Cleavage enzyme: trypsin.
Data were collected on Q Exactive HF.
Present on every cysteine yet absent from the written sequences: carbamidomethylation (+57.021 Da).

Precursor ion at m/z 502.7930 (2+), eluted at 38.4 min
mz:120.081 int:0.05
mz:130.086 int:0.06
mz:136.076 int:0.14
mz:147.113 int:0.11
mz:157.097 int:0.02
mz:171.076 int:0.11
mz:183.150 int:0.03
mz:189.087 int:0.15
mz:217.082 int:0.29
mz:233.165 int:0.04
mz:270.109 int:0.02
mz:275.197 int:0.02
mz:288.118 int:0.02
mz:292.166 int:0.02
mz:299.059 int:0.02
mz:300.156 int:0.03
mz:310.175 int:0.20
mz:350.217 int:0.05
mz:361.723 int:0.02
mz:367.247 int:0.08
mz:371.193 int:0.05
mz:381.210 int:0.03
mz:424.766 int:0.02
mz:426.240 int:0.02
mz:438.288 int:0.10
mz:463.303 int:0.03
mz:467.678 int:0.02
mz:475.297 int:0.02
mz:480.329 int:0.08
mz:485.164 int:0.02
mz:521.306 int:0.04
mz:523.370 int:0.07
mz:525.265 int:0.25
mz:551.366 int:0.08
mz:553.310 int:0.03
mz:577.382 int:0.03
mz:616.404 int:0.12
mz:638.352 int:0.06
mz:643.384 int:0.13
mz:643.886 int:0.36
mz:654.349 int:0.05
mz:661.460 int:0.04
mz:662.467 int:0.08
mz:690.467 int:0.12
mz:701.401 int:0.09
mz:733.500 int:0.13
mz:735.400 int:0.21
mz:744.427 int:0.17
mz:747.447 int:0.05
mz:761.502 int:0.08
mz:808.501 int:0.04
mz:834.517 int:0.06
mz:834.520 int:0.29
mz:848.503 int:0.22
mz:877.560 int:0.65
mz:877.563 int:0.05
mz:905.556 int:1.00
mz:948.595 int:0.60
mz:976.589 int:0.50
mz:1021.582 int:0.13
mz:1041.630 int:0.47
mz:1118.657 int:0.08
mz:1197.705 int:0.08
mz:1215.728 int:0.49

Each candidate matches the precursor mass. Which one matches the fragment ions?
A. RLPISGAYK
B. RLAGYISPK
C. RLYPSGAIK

Answer: A
b and y ions with a match: 9 for A, 3 for B and 4 for C.

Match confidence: 90%
Marked peaks: y1-NH3 at 130.086; Imm-Y at 136.076; y1 at 147.113; y2-H2O at 292.166; y2 at 310.175; b3-NH3 at 350.217; b3 at 367.247; y3 at 381.210; b4-NH3 at 463.303; b4 at 480.329; y5 at 525.265; y6 at 638.352; y7 at 735.400; y8 at 848.503